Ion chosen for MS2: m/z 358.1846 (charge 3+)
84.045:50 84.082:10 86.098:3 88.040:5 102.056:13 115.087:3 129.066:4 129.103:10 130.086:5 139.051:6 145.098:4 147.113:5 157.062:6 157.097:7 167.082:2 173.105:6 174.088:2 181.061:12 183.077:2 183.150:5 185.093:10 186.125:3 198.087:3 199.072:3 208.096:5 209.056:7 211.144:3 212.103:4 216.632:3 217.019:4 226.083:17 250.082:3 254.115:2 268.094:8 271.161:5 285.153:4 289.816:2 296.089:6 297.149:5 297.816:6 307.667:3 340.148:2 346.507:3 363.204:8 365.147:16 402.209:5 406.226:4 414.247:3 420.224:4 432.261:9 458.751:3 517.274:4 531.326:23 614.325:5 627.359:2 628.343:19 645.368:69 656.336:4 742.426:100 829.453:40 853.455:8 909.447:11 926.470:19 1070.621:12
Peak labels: [(147.113, "y1 +K"), (432.261, "y3 +RE"), (216.632, "y3++"), (531.326, "y4 +V"), (645.368, "y5 +N"), (742.426, "y6 +P"), (829.453, "y7 +S"), (129.103, "y1-H2O"), (130.086, "y1-NH3"), (414.247, "y3-H2O"), (627.359, "y5-H2O"), (628.343, "y5-NH3"), (363.204, "y6-NH3++"), (406.226, "y7-H2O++"), (926.470, "y8-NH3"), (226.083, "b2-H2O"), (102.056, "a1"), (157.097, "int(SP-CO)"), (167.082, "int(SP-H2O)"), (185.093, "int(SP)"), (212.103, "int(PN)"), (84.045, "Imm-E-H2O"), (84.082, "Imm-K-NH3")]
Top candidate: ENSPNVREK - confident
Mods: none
Calculated monoisotopic mass: 1071.5309 Da
Precursor error: +1.0 ppm
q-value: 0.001
From protein: Protein PRRC2C (PRRC2C, Q9Y520)
Protein positions: 2258-2266
Neutral mass: 1071.532 Da
Residues whose order the peaks leave open: E1-N2, R7-E8

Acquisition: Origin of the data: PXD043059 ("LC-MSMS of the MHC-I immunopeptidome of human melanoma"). The sample material stems from Homo sapiens. Recorded for this sample: extract: MHC class I immunoprecipitated peptides. Data were acquired on peptides that had not been treated with a protease. Measured on orbitrap.